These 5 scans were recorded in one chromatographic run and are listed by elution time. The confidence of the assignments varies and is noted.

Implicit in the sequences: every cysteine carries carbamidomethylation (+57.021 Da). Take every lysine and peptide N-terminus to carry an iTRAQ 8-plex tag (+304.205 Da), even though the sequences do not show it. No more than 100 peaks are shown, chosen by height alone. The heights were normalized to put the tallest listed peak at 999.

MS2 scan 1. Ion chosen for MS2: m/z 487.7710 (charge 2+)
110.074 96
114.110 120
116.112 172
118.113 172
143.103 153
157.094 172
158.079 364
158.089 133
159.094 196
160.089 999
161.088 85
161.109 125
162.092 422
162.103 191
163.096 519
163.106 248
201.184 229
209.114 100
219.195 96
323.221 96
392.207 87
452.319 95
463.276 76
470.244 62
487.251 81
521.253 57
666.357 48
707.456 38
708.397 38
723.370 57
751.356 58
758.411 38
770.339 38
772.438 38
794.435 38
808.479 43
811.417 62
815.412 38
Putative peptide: no confident match

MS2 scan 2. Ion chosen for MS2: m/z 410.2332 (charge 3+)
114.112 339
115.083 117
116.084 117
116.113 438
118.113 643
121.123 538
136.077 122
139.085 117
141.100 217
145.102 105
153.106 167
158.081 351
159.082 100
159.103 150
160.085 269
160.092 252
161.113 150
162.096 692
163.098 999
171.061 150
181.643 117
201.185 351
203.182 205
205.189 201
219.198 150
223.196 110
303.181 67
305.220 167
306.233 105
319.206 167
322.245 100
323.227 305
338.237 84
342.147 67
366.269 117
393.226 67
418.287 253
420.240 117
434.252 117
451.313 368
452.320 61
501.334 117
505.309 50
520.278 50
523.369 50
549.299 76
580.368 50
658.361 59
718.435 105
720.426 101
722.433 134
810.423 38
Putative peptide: none found

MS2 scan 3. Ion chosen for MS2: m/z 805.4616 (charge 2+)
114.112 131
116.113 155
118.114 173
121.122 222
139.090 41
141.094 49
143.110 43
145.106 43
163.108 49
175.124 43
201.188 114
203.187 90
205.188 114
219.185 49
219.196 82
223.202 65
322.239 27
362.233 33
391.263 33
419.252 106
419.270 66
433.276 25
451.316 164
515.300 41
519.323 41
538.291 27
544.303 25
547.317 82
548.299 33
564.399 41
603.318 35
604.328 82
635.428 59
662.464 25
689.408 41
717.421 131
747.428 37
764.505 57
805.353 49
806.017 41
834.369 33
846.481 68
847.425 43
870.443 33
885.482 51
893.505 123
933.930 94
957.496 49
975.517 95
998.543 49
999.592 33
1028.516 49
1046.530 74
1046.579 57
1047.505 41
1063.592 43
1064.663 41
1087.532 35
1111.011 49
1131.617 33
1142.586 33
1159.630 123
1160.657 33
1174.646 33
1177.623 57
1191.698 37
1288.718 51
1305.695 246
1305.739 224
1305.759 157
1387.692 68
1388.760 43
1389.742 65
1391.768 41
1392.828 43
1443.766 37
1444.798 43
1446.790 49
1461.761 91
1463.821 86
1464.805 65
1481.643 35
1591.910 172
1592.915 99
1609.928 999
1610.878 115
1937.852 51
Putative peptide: no confident match

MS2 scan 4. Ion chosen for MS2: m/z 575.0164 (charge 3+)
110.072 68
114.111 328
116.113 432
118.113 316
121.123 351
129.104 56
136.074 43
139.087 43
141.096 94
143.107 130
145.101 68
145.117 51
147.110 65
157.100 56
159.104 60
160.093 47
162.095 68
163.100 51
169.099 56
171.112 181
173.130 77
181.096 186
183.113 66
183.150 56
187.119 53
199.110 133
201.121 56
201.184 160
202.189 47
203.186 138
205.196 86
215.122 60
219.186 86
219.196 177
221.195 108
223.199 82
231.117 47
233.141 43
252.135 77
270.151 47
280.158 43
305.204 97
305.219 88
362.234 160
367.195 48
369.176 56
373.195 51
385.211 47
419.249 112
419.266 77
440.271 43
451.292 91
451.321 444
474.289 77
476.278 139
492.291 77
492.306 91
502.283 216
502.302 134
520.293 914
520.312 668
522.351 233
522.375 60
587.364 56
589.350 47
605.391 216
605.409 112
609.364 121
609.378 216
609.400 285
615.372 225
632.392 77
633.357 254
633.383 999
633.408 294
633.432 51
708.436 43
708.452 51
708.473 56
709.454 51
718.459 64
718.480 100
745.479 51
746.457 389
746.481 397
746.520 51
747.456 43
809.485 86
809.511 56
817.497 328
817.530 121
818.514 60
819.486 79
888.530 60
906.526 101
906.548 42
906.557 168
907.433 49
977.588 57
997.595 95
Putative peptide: GGTILAPTVSAK
P(correct): 0.99
Lower-ranked matches: none in contention
Calculated mass: 1722.0501 Da; Explained intensity: 42%; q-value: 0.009; Source protein: Probable ATP-dependent RNA helicase DDX46 (DDX46, A0ABI7ZQW6); Residues the ladder does not order: none
Labelled peaks: 451.32 (y1), 522.35 (y2), 609.38 (y3), 708.45 (y4), 809.51 (y5), 906.56 (y6), 977.59 (y7), 362.23 (b1), 419.25 (b2), 520.31 (b3), 633.38 (b4), 746.46 (b5), 817.50 (b6), 888.53 (y6-18), 502.30 (b3-18), 615.37 (b4-18), 997.60 (b8-18), 492.31 (a3), 605.39 (a4), 114.11 (reporter), 116.11 (reporter), 118.11 (reporter), 747.46 (b5 iso1)

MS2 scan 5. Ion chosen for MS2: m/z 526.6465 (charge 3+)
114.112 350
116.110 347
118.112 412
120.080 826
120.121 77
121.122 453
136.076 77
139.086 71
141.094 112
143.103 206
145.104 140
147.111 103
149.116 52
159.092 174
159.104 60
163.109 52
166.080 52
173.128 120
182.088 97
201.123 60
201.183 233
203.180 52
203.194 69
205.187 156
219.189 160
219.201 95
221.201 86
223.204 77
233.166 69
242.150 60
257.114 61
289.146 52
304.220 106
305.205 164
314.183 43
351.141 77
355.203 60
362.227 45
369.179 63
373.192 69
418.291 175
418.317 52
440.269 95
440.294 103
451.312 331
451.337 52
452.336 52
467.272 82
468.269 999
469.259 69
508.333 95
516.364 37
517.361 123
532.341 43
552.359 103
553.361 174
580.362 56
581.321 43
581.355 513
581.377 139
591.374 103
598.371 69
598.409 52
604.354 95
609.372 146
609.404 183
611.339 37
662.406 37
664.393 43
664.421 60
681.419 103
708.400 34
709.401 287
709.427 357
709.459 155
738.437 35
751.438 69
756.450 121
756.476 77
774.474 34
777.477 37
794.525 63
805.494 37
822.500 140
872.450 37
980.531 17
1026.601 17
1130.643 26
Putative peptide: YLQLFGTK
P(correct): 0.80
Lower-ranked matches: none in contention
Labelled peaks: 451.31 (y1), 552.36 (y2), 609.37 (y3), 756.45 (y4), 468.27 (b1), 581.36 (b2), 709.43 (b3), 822.50 (b4), 1026.60 (b6), 591.37 (y3-18), 738.44 (y4-18), 440.27 (a1), 553.36 (a2), 681.42 (a3), 136.08 (immonium Y), 114.11 (reporter), 116.11 (reporter), 118.11 (reporter), 120.12 (reporter), 121.12 (reporter)

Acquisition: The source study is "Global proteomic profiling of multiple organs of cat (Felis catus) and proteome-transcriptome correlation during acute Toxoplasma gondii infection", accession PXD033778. The sample was sourced from Felis catus. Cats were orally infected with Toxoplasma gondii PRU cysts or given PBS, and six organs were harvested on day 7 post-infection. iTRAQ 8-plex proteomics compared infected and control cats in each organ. Conditions of this sample: time: 7 days post-infection. The proteins had been digested by trypsin. Note that the instrument was TripleTOF 5600.